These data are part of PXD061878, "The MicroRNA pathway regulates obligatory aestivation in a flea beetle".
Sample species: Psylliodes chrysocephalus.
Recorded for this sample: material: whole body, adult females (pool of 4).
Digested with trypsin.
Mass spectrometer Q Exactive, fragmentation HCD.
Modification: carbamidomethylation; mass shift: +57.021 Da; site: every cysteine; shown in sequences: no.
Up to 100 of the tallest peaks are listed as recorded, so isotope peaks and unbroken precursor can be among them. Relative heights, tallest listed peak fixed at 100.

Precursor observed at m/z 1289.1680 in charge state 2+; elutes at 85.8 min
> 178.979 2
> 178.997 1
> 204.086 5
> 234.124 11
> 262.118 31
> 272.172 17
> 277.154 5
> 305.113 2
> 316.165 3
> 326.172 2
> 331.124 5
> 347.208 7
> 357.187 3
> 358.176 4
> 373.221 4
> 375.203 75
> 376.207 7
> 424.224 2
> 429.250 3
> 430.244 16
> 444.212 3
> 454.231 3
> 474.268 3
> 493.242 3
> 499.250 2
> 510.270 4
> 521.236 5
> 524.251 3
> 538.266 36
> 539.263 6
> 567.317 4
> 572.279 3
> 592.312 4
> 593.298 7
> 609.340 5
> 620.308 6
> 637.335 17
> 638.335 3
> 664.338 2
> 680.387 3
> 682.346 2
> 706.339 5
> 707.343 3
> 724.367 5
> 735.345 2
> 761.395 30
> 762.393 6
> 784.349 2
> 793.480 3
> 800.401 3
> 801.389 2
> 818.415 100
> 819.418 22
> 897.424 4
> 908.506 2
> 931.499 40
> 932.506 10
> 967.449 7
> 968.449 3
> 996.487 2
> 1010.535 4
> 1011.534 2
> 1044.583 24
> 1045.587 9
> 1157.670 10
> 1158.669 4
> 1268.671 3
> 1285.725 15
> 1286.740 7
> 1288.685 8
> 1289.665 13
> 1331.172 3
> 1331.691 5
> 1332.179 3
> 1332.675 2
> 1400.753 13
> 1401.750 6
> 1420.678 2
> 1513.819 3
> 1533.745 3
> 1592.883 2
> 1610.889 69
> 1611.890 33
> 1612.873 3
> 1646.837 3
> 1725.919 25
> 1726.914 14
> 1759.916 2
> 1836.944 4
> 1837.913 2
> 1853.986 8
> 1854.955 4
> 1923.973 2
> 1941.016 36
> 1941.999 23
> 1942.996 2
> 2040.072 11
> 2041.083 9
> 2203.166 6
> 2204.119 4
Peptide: NFLYVSQDPIDQLLLGPAYGTPR (confidence 99%)
Intensity explained: 83%
Bond coverage: 20 of 22
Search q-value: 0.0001
Source protein: acetyl-CoA C-acyltransferase (PSYICH_LOCUS14316, A0A9P0DD85)
Protein positions: 335-357
Precursor neutral mass: 2576.321 Da
Order not shown by the fragments: N1-F2, P22-R23
Ions assigned:
272.172 y2
373.221 y3
430.244 y4
593.298 y5
664.338 y6
761.395 y7
818.415 y8
931.499 y9
1044.583 y10
1157.670 y11
1285.725 y12
1400.753 y13
1513.819 y14
1610.889 y15
1725.919 y16
1853.986 y17
1941.016 y18
2040.072 y19
262.118 b2
375.203 b3
538.266 b4
637.335 b5
724.367 b6
967.449 b8
1420.678 b12
1533.745 b13
1646.837 b14
1759.916 b15
800.401 y8-H2O
801.389 y8-NH3
1592.883 y15-H2O
1836.944 y17-NH3
1923.973 y18-NH3
357.187 b3-H2O
358.176 b3-NH3
521.236 b4-NH3
620.308 b5-NH3
234.124 a2
347.208 a3
510.270 a4
609.340 a5
277.154 int. LY
326.172 int. DPI
331.124 int. SQD
424.224 int. FLY
454.231 int. QDPI
567.317 int. PIDQL
376.207 b3 M+1
638.335 b5 M+1
762.393 y7 M+1
819.418 y8 M+1
932.506 y9 M+1
968.449 b8 M+1
1045.587 y10 M+1
1158.669 y11 M+1
1401.750 y13 M+1
1611.890 y15 M+1
1726.914 y16 M+1
2041.083 y19 M+1